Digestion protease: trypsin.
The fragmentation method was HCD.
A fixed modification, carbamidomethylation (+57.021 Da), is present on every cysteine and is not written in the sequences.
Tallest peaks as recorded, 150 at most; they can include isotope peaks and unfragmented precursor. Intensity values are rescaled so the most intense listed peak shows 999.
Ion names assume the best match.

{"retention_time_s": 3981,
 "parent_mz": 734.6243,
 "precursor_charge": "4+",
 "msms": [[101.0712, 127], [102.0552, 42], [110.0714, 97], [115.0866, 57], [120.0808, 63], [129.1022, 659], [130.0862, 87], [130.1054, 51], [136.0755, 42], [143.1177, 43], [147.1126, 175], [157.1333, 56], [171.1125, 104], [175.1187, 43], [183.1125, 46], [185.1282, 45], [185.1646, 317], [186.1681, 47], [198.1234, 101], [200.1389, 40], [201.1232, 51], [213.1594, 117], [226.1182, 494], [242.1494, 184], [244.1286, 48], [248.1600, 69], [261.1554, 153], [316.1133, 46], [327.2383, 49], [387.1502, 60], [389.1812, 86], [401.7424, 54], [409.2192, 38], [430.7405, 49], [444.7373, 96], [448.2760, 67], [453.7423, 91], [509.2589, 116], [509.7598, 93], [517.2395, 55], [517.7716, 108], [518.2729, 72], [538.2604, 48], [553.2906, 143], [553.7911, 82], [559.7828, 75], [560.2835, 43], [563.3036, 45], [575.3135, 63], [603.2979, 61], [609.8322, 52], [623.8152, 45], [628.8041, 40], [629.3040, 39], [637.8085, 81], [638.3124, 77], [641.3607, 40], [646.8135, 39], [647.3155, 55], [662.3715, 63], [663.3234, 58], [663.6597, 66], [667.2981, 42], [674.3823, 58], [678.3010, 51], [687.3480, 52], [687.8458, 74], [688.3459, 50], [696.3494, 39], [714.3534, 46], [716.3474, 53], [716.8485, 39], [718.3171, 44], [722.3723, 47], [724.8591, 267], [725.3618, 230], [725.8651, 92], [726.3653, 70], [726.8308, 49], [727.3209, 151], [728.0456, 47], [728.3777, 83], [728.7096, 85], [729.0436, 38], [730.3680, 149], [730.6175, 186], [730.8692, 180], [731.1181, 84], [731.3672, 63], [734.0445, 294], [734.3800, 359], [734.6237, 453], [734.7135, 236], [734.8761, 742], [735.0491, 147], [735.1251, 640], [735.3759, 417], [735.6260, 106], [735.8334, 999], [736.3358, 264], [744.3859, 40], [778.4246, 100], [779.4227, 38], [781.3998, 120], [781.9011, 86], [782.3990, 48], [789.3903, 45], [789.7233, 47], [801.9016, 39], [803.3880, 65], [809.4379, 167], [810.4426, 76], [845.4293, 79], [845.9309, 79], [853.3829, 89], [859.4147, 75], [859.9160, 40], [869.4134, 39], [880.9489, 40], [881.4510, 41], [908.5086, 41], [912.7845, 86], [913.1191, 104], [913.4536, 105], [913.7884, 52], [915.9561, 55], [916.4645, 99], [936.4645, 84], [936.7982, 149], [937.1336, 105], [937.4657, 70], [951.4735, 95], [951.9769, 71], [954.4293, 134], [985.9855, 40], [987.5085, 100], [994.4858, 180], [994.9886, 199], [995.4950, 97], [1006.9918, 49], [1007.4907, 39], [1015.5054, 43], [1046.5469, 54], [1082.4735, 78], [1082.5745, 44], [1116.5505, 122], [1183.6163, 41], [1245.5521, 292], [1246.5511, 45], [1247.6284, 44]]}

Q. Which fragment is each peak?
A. 101.0712 [imm. Q], 102.0552 [imm. E], 110.0714 [imm. H], 129.1022 [y1-H2O], 130.0862 [y1-NH3], 130.1054 [y1-H2O 13C], 147.1126 [y1], 183.1125 [b2-NH3], 200.1389 [b2], 244.1286 [y2-NH3], 261.1554 [y2], 401.7424 [y7^2], 444.7373 [b8-H2O^2], 453.7423 [b8^2], 509.2589 [b9-NH3^2], 509.7598 [b9-NH3^2 13C], 517.7716 [b9^2], 518.2729 [b9^2 13C], 553.2906 [b10^2], 553.7911 [b10^2 13C], 575.3135 [y5], 609.8322 [b11^2], 623.8152 [y11^2], 641.3607 [b6], 674.3823 [y6], 687.8458 [y12^2], 688.3459 [y12^2 13C], 716.3474 [b13-NH3^2], 716.8485 [b13-NH3^2 13C], 724.8591 [b13^2], 725.3618 [b13^2 13C], 725.8651 [b13^2 13C2], 726.3653 [b13^2 13C3], 730.3680 [precursor-NH3^4], 730.6175 [precursor-NH3^4 13C], 730.8692 [precursor-NH3^4 13C2], 731.1181 [precursor-NH3^4 13C3], 734.6237 [precursor^4], 734.8761 [precursor^4 13C], 735.1251 [precursor^4 13C2], 735.3759 [precursor^4 13C3], 744.3859 [y13^2], 778.4246 [b7], 779.4227 [b7 13C], 781.3998 [b14^2], 781.9011 [b14^2 13C], 782.3990 [b14^2 13C2], 789.3903 [y21^3], 789.7233 [y21^3 13C], 801.9016 [y14^2], 845.4293 [b15^2], 845.9309 [b15^2 13C], 859.4147 [y15^2], 859.9160 [y15^2 13C], 880.9489 [b16^2], 881.4510 [b16^2 13C], 912.7845 [y24^3], 913.1191 [y24^3 13C], 913.4536 [y24^3 13C2], 913.7884 [y24^3 13C3], 915.9561 [y16^2], 916.4645 [y16^2 13C], 936.4645 [y25^3], 936.7982 [y25^3 13C], 937.1336 [y25^3 13C2], 937.4657 [y25^3 13C3], 951.4735 [y17^2], 951.9769 [y17^2 13C], 1006.9918 [y18-NH3^2], 1007.4907 [y18-NH3^2 13C], 1015.5054 [y18^2], 1046.5469 [y9]

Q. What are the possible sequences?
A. KALQEAHQQALDDLQAEEDKVNSLNK
Match confidence: confident

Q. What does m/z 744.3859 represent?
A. The peak at m/z 744.3859 is y13^2: the last 13 residues (LQAEEDKVNSLNK), charge 2+.

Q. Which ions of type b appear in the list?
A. b2, b6, b7, b8, b9, b10, b11, b13, b14, b15 and b16.

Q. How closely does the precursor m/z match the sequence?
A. Calculated m/z: 734.6243; error: -0.1 ppm.